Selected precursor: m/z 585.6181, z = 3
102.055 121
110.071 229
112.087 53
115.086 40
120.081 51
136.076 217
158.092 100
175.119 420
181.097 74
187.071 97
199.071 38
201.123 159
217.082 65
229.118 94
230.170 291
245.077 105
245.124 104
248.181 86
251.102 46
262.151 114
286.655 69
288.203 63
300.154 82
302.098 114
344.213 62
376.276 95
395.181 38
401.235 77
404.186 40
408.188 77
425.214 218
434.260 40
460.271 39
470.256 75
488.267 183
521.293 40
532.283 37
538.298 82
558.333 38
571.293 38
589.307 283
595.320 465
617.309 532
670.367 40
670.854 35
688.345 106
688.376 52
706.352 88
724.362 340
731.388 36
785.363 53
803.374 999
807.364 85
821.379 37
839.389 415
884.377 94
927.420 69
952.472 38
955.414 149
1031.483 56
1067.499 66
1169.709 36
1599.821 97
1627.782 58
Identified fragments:
175.119	y1
262.151	y2
425.214	y3
538.298	y4
595.320	y5
724.362	y6
839.389	y7
952.472	y8
1067.499	y9
344.213	b1
401.235	b2
488.267	b3
617.309	b4
688.345	b5
803.374	b6
1031.483	b8
158.092	y1-NH3
245.124	y2-NH3
408.188	y3-NH3
706.352	y6-H2O
821.379	y7-H2O
470.256	b3-H2O
785.363	b6-H2O
460.271	a3
187.071	AD internal
199.071	SE-H2O internal
201.123	DI-CO internal
217.082	SE internal
229.118	DI internal
245.077	DE internal
251.102	YS internal
300.154	ADI internal
302.098	DEG internal
102.055	immonium E
112.087	immonium R-NH3
136.076	immonium Y
230.170	intact tag
Candidates, best first:
- (+229.16)-NGSEADIDEGLYSR - 99%
Modified residues: a TMT 6/10/11-plex tag on the N-terminus
Molecular formula: C70[13C]4H116N19[15N]O29
Calculated monoisotopic mass: 1753.8322 Da
Mass error: +0.2 ppm
Explained intensity: 76%
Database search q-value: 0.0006
Protein: Ubiquitin-like modifier-activating enzyme 1 (UBA1, P22314)
Residues: 44-57
Organism: Homo sapiens
Precursor neutral mass: 1753.832 Da

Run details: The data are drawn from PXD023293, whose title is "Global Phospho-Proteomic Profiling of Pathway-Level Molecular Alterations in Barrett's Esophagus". Sample origin: Homo sapiens. Experimental condition: material: esophageal biopsy; multiplexed: Barrett's esophagus, paired adjacent normal and non-Barrett's control biopsies. Proteins were proteolysed with trypsin. Source instrument: Q Exactive HF-X. Fragment peaks have been charge-reduced to 1+ wherever their charge could be determined.